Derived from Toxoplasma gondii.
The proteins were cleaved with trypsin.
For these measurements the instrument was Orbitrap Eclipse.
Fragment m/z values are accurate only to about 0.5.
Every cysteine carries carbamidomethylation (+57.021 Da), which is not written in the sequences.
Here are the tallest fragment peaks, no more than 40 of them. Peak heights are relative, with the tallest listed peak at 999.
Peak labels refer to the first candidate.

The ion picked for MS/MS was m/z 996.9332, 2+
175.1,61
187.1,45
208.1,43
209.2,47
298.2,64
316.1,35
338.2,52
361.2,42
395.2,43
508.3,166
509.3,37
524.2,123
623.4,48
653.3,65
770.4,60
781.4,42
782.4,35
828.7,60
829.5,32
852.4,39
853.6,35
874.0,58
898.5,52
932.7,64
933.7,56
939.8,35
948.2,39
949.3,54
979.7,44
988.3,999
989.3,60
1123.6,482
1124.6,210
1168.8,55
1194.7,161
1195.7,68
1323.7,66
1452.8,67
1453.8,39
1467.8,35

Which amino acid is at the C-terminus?
R (arginine).

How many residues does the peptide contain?
The peptide has 17 residues.

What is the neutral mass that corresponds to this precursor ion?
1991.852 Da, calculated as (m/z − 1.00728) × 2.

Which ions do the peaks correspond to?
175.1 [y1], 361.2 [y3], 508.3 [y4], 623.4 [y5], 770.4 [y6], 898.5 [y7], 1123.6 [y9], 1194.7 [y10], 1323.7 [y11], 1452.8 [y12], 208.1 [b2-H2O], 209.2 [b2-NH3], 338.2 [b3-NH3], 395.2 [b4-NH3], 524.2 [b5-NH3], 653.3 [b6-NH3], 781.4 [b7-H2O], 852.4 [b8-H2O], 1467.8 [b13-H2O], 988.3 [prec-H2O 2+], 509.3 [y4 iso1], 1124.6 [y9 iso1], 1453.8 [y12 iso1]

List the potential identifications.
1) QPEGEEEAPQQFDFGER | confident, 99%

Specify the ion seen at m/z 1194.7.
m/z 1194.7 is due to y10, that is, the last 10 residues (APQQFDFGER), charge 1+.

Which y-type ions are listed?
y1, y3, y4, y5, y6, y7, y9, y10, y11 and y12.